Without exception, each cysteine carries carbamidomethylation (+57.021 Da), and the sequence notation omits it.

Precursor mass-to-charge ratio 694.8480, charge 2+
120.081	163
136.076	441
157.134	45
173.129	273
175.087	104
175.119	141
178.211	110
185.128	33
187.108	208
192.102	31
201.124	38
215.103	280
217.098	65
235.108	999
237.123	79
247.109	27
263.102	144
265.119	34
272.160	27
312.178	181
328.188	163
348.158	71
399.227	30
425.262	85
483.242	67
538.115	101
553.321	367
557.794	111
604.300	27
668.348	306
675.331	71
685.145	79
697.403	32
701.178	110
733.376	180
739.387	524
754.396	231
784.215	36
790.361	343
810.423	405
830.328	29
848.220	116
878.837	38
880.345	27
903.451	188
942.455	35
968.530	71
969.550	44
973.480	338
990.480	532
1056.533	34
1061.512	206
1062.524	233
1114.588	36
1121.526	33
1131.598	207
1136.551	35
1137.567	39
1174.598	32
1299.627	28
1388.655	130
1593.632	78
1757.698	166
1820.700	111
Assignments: 604.300 = y5, 675.331 = y6 +A, 790.361 = y7 +D, 903.451 = y8 +I, 990.480 = y9 +S, 1061.512 = y10 +A, 1174.598 = y11 +L, 215.103 = b2 +DV, 328.188 = b3 +L, 399.227 = b4 +A, 187.108 = a2, 272.160 = int LAS, 1062.524 = y10 isotope
Candidates: {"DVLASIDANDVEK": "almost certain, 99%"}
Modifications: none
Formula: C58H97N15O24
Theoretical neutral mass: 1387.6831 Da
Error: -1.2 ppm
Explained intensity: 25%
Backbone bonds with an ion: 7 of 12
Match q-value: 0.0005
Precursor neutral mass: 1387.681 Da
Residues whose order the peaks leave open: D1-V2, N9-K13

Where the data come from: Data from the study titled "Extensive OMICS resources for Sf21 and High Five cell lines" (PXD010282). Species in the dataset: Spodoptera frugiperda and Trichoplusia ni. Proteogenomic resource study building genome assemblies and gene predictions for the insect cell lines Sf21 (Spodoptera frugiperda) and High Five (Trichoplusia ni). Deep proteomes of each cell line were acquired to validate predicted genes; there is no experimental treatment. Experimental condition: strain: High Five; material: cells; extract: tryptic peptides, high pH reversed-phase prefractionated; method: MaxQuant Andromeda peak list, HCD FTMS. The peptides come from proteins digested with trypsin. Where isotope peaks gave a fragment's charge, it was converted to its singly charged m/z.